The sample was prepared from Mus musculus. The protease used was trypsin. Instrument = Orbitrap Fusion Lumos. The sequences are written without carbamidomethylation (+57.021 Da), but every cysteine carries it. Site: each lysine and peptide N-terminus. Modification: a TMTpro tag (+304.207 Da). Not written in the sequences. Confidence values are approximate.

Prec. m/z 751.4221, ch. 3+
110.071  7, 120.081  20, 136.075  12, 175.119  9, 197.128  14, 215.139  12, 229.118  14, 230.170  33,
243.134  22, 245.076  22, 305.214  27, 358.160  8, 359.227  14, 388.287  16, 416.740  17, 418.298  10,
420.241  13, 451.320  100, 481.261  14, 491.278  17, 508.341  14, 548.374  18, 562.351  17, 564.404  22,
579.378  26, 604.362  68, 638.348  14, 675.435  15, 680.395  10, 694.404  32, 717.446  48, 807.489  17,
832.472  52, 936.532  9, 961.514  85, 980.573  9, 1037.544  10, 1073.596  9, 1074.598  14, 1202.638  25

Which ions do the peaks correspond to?
y1 451.320
y2 579.378
y3 694.404
y4 807.489
y5 936.532
b1 420.241
b2 491.278
b3 604.362
b4 717.446
b5 832.472
b6 961.514
b7 1074.598
y2-17 562.351
internal EL-28 215.139
internal ID 229.118
internal EL 243.134
internal DE 245.076
internal IDE 358.160
cleaved tag 305.214

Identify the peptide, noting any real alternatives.
DALIDELELELDQK
Confidence in the match: secure, 99%
Not ruled out: none close

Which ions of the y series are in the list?
y1, y2, y3, y4 and y5.

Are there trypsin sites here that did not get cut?
The peptide contains none.